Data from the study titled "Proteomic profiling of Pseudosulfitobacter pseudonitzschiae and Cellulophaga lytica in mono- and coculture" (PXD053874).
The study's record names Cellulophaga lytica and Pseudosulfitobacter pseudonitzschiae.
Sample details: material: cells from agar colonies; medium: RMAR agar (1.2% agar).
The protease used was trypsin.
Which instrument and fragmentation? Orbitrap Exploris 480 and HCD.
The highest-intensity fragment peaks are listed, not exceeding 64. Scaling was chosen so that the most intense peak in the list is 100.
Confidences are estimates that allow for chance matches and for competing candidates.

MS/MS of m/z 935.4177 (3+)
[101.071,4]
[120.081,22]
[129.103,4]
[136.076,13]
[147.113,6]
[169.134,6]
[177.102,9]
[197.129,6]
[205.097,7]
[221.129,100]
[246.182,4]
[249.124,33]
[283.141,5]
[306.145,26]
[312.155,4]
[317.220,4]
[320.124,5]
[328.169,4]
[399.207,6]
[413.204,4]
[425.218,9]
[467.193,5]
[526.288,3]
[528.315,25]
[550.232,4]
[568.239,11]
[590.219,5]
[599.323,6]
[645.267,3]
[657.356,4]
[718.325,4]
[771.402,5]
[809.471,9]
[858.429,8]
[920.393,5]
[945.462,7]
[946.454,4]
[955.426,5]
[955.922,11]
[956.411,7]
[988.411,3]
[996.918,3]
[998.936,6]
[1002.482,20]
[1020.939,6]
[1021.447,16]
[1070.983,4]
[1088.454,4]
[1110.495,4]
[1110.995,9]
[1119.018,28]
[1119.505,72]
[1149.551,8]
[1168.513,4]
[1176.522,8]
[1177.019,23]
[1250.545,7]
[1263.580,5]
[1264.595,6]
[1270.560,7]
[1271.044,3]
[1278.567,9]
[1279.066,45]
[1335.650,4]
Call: unidentified
Precursor neutral mass: 2803.231 Da